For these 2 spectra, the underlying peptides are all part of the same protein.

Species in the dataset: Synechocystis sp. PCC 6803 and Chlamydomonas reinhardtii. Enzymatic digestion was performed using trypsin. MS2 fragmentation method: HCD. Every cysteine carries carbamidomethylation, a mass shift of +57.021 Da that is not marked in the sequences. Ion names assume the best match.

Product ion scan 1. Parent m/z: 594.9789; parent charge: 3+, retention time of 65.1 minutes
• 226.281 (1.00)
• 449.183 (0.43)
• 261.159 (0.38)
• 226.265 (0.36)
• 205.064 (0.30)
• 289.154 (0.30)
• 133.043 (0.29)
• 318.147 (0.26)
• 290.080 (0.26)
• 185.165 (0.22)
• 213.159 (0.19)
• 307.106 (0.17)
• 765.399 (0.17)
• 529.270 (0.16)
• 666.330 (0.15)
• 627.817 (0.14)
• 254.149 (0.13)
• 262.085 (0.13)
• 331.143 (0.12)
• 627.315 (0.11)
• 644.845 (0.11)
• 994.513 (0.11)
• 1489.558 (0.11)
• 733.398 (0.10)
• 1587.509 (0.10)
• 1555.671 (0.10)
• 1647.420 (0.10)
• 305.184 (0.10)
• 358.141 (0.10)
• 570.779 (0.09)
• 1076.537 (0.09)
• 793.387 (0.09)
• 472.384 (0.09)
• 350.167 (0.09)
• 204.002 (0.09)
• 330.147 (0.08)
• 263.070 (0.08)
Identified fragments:
- 305.184: y3 +ASK
- 529.270: y5 +SH
- 666.330: y6 +H
- 765.399: y7 +V
- 570.779: y10²⁺ +M(+15.99)DI
- 627.315: y11²⁺ +L
- 733.398: y13²⁺ +IV
- 205.064: b2 +M(+15.99)G
- 318.147: b3 +I
- 254.149: b3-CH4SO
- 627.817: y11²⁺ M+1
Leading candidate: M(+15.99)GIIVLM(+15.99)DIVHSHASK
Probability correct: 99%

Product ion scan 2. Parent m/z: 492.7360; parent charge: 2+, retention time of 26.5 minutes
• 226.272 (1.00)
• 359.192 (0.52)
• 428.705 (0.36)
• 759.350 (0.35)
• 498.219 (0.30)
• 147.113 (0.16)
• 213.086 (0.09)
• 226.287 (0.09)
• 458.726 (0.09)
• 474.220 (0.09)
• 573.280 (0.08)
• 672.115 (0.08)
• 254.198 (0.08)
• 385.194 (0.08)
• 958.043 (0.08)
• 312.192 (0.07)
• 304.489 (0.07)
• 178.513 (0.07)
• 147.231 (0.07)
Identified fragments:
- 147.113: y1 +K
- 359.192: y3 +PD
- 474.220: y4 +D
- 759.350: y7 +GEV
- 428.705: y8²⁺ +P
- 213.086: int. DP
- 498.219: int. PGEVD
Leading candidate: GAPGEVDPDK
Probability correct: 99%

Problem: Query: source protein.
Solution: 1,4-alpha-glucan branching enzyme (CHLRE_10g444700v5, A0A2K3DAR1, Chlamydomonas reinhardtii).

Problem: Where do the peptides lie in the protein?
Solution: GAPGEVDPDK (299-308), MGIIVLMDIVHSHASK (405-420).

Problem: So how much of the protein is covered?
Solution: The sequence coverage is 26 of 868 residues, equal to 3%.